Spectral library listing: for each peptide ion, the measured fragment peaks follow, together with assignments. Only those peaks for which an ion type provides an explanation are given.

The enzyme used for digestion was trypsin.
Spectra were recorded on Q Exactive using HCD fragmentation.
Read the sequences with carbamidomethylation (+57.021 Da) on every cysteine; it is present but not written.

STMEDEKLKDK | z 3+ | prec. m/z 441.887
- 102.055;67 (E immonium)
- 104.053;670 (M immonium)
- 129.102;1000 (y1-H2O)
- 130.087;326 (y1-NH3)
- 147.113;434 (y1)
- 161.092;685 (a2)
- 171.076;110 (b2-H2O)
- 189.087;509 (b2)
- 205.101;247 (int TM-CO)
- 215.084;121 (int TM-H2O)
- 217.082;208 (int ED-CO)
- 233.095;347 (int TM)
- 242.186;74 (int KL)
- 244.129;75 (y2-H2O)
- 245.076;62 (int ED)
- 261.090;231 (int ME)
- 262.139;350 (y2)
- 302.117;60 (b3-H2O)
- 371.725;267 (y6-H2O^2+)
- 376.118;118 (int MED)
- 380.730;103 (y6^2+)
- 390.235;230 (y3)
- 429.730;89 (y7-NH3^2+)
- 438.244;197 (y7^2+)
- 502.764;298 (y8^2+)
- 503.318;214 (y4)
- 546.185;74 (b5-H2O)
- 559.281;208 (y9-H2O^2+)
- 568.285;707 (y9^2+)
- 618.811;149 (y10^2+)
- 631.410;163 (y5)
- 760.456;135 (y6)
- 875.484;361 (y7)
- 986.505;168 (y8-H2O)
- 1004.525;329 (y8)
Probability correct: 99%

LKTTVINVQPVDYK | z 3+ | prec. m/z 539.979
- 101.071;188 (Q immonium)
- 129.102;494 (y1-H2O)
- 130.086;101 (y1-NH3)
- 136.076;54 (Y immonium)
- 147.113;219 (y1)
- 242.187;95 (b2)
- 310.176;478 (y2)
- 312.154;403 (int PVD)
- 342.178;52 (int NVQ)
- 425.205;262 (y3)
- 475.218;120 (int PVDY)
- 524.269;93 (y4)
- 525.337;81 (b5-H2O)
- 543.350;206 (b5)
- 621.324;1000 (y5)
- 656.437;93 (b6)
- 731.372;96 (y6-H2O)
- 732.354;212 (y6-NH3)
- 749.388;82 (y6)
- 770.476;218 (b7)
- 848.458;93 (y7)
Probability correct: 99%

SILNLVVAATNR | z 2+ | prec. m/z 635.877
- 173.128;885 (a2)
- 201.123;570 (b2)
- 228.135;515 (int LN)
- 532.285;508 (y5)
- 631.346;841 (y6)
- 730.414;1000 (y7)
- 843.498;387 (y8)
- 957.542;909 (y9)
- 1070.633;411 (y10)
Probability correct: 99%

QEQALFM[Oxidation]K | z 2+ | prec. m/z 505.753
- 101.071;639 (a1)
- 102.055;87 (E immonium)
- 120.081;661 (F immonium)
- 129.102;1000 (y1-H2O)
- 130.086;234 (y1-NH3)
- 147.113;445 (y1)
- 230.115;177 (a2)
- 230.150;258 (y2-CH4SO)
- 240.098;274 (b2-H2O)
- 241.082;375 (b2-NH3)
- 258.108;180 (b2)
- 276.136;88 (y2-H2O)
- 294.148;462 (y2)
- 295.110;108 (int FM[Oxidation])
- 368.156;85 (b3-H2O)
- 369.141;751 (b3-NH3)
- 377.218;323 (y3-CH4SO)
- 439.195;242 (b4-H2O)
- 440.180;249 (b4-NH3)
- 441.218;457 (y3)
- 490.304;178 (y4-CH4SO)
- 496.748;323 (parent-H2O^2+)
- 552.276;328 (b5-H2O)
- 554.301;292 (y4)
- 561.343;223 (y5-CH4SO)
- 625.337;305 (y5)
- 689.396;113 (y6-CH4SO)
- 699.347;205 (b6-H2O)
- 736.368;135 (y6-NH3)
- 753.394;108 (y6)
Probability correct: 99%

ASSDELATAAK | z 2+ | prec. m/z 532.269
- 129.102;365 (y1-H2O)
- 131.081;674 (a2)
- 147.113;370 (y1)
- 159.076;490 (b2)
- 289.186;282 (y3)
- 332.109;277 (int SDE)
- 390.234;501 (y4)
- 461.273;1000 (y5)
- 496.741;522 (y10^2+)
- 574.354;457 (y6)
- 703.396;249 (y7)
- 818.417;516 (y8)
- 905.452;681 (y9)
Probability correct: 99%

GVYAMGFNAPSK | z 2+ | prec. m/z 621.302
- 104.053;36 (M immonium)
- 120.081;41 (F immonium)
- 129.102;259 (a2)
- 136.076;1000 (Y immonium)
- 147.113;48 (y1)
- 157.097;76 (b2)
- 185.093;16 (int PS)
- 189.069;15 (int MG)
- 207.113;154 (int YA-CO)
- 234.145;62 (y2)
- 235.107;116 (int YA)
- 302.151;18 (b3-H2O)
- 313.187;47 (y3-H2O)
- 319.139;44 (int GFN)
- 320.161;228 (b3)
- 331.198;419 (y3)
- 363.203;37 (a4)
- 390.177;39 (int GFNA)
- 391.198;77 (b4)
- 402.236;102 (y4)
- 499.248;20 (y5-NH3)
- 516.279;67 (y5)
- 663.347;56 (y6)
- 720.369;339 (y7)
- 834.382;16 (y8-NH3)
- 851.408;326 (y8)
- 922.446;215 (y9)
- 1085.505;76 (y10)
Probability correct: 99%